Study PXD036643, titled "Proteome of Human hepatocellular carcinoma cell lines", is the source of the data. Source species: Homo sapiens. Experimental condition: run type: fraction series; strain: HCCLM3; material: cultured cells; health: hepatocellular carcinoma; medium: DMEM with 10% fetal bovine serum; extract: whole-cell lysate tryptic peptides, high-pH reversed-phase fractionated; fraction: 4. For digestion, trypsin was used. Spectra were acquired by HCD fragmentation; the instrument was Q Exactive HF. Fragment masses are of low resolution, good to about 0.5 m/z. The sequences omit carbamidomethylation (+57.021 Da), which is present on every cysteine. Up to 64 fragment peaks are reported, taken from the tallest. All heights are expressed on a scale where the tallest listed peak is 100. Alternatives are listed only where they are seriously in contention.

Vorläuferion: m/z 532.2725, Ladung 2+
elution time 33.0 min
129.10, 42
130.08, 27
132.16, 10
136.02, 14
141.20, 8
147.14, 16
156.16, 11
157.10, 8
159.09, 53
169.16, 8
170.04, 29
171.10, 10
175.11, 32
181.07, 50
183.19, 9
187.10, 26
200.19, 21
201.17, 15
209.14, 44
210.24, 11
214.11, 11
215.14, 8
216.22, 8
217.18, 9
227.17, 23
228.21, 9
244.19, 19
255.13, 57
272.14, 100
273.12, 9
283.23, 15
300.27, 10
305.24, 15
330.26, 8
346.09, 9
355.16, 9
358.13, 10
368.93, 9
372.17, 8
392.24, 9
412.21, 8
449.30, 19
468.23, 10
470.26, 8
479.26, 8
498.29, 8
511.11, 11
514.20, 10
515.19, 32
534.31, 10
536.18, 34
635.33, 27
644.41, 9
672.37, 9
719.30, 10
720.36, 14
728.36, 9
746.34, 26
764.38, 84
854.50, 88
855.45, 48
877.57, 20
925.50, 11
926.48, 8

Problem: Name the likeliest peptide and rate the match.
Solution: WIEVSGSSAK
Est. probability: 99%

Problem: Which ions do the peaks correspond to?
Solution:
y1-H2O 129.10
y1 147.14
y2-H2O 200.19
y5-H2O^2 216.22
a2 272.14
b2 300.27
y3 305.24
y4 392.24
b3-NH3 412.21
y5 449.30
y6 536.18
y7 635.33
a6 644.41
b6 672.37
y8 764.38
y9 877.57

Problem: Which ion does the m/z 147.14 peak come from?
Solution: m/z 147.14 = y1; the last residue (K), charge 1+.

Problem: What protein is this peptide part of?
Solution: Protein transport protein Sec61 subunit alpha isoform 2 (SEC61A2, Q9H9S3), residues 379 to 388; number of other genes with the same peptide: 1.

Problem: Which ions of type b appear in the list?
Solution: b2 and b6.

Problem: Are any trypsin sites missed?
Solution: No, none.